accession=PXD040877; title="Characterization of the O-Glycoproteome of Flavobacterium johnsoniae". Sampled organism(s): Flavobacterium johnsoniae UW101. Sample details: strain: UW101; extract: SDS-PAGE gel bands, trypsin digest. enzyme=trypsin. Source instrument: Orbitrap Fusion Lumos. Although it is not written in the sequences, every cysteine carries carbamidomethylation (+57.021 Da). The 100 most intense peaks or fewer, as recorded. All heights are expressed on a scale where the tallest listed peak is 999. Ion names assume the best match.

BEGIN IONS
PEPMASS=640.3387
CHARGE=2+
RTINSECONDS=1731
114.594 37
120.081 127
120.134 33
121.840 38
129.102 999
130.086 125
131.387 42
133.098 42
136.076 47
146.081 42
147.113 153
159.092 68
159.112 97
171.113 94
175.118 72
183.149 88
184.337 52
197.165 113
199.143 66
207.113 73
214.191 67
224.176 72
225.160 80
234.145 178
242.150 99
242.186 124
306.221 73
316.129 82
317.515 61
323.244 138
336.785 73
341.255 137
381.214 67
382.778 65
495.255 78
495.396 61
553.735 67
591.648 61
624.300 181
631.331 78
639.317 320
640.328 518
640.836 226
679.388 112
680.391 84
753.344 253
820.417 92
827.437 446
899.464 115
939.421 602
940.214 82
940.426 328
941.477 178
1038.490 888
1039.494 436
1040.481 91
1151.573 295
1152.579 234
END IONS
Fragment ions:
120.08 → imm. F
129.10 → y1-H2O
130.09 → y1-NH3
147.11 → y1
159.09 → imm. W
214.19 → a2
224.18 → b2-H2O
225.16 → b2-NH3
234.15 → y2
242.19 → b2
316.13 → internal-WE
323.24 → b3-H2O
341.26 → b3
381.21 → y3
495.26 → y4
624.30 → y5
631.33 → precursor-H2O++
753.34 → y6
899.46 → b7
939.42 → y7
940.43 → y7 isotope
1038.49 → y8
1039.49 → y8 isotope
1151.57 → y9
1152.58 → y9 isotope
Call: KLVWEENFSK
How sure: high
Mods: none
Mass error: +1.6 ppm
Bond coverage: 9 of 9
Neutral mass: 1278.663 Da